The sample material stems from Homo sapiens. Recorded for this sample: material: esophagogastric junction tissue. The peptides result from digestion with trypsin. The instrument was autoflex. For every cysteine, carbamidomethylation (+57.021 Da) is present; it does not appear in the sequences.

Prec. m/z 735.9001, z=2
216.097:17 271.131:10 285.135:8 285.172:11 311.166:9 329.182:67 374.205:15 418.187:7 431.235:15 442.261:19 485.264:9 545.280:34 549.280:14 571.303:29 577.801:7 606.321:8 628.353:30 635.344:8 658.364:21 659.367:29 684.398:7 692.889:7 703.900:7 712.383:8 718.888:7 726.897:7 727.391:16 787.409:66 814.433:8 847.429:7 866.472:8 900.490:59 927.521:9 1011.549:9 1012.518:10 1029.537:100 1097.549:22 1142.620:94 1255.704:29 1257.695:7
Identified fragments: 431.235 (y3 +FHK); 545.280 (y4 +N); 658.364 (y5 +L); 787.409 (y6 +E); 900.490 (y7 +L); 1029.537 (y8 +E); 1142.620 (y9 +L); 1255.704 (y10 +I); 628.353 (y10²⁺); 216.097 (b2 +SQ); 329.182 (b3 +I); 442.261 (b4 +L); 571.303 (b5 +E); 684.398 (b6 +L); 1012.518 (y8-NH3); 311.166 (b3-H2O); 726.897 (p-H2O²⁺); 727.391 (p-NH3²⁺); 285.135 (internal FH)
Leading candidate: SQILELELNFHK - 99%
Mods: none; Elemental formula: C67H107N17O20; Error: -1.5 ppm; Explained intensity: 75%; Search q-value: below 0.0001; Protein's organism: Homo sapiens; Precursor neutral mass: 1469.786 Da